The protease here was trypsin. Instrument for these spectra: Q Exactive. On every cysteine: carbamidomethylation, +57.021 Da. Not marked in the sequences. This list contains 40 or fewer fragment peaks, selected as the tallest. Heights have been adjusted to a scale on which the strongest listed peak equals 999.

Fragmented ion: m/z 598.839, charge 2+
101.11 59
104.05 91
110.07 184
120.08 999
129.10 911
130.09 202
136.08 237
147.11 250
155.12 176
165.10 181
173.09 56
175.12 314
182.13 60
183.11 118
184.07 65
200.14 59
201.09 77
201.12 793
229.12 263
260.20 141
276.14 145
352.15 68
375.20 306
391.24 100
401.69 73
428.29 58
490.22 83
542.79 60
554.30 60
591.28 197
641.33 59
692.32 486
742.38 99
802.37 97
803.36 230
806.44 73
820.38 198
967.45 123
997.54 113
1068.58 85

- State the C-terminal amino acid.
  Lysine, K.

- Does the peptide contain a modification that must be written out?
  No.

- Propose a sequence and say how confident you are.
  KAAAITSYMIK (0.99)

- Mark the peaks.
  147.11: y1, 260.20: y2, 391.24: y3, 554.30: y4, 641.33: y5, 742.38: y6, 997.54: y9, 1068.58: y10, 200.14: b2, 806.44: b8, 129.10: y1-H2O, 130.09: y1-NH3, 182.13: b2-H2O, 183.11: b2-NH3, 101.11: a1, 352.15: internal-TSY, 104.05: immonium M, 136.08: immonium Y